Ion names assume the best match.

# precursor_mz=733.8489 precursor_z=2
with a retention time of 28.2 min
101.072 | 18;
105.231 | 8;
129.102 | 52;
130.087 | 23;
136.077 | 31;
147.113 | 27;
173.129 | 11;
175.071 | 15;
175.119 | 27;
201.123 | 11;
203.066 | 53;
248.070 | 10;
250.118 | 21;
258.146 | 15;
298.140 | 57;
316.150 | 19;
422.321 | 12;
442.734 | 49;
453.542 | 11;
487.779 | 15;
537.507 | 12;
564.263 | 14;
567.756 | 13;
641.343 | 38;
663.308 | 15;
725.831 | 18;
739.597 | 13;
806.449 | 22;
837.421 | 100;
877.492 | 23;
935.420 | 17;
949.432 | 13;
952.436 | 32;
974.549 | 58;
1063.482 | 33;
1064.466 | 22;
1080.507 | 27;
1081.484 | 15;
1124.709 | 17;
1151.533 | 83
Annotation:
  147.113 y1
  837.421 y6
  1080.507 y8
  1151.533 y9
  203.066 b2
  316.150 b3
  949.432 b8
  1064.466 b9
  129.102 y1-H2O
  130.087 y1-NH3
  258.146 y2-NH3
  935.420 y7-NH3
  1063.482 y8-NH3
  298.140 b3-H2O
  175.071 a2
  173.129 internal-SL-CO
  201.123 internal-SL
  101.072 imm. Q
  136.077 imm. Y
Putative peptide: N(deam)SLAQDYRDQQK
How sure: highly likely, 95%
Mods: deamidation on N1 | Elemental formula: C60H95N19O24 | Mass error: +2.4 ppm | Explained intensity: 59% | Bonds covered: 7 of 11 | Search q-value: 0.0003 | Stretches of unproven order: N1-S2, Q5-D6, Y7-R8

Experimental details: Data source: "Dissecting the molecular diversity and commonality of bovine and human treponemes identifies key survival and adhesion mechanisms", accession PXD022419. Sample conditions: material: cell pellet. Digestion of the proteins employed trypsin. Analysis was carried out on Q Exactive.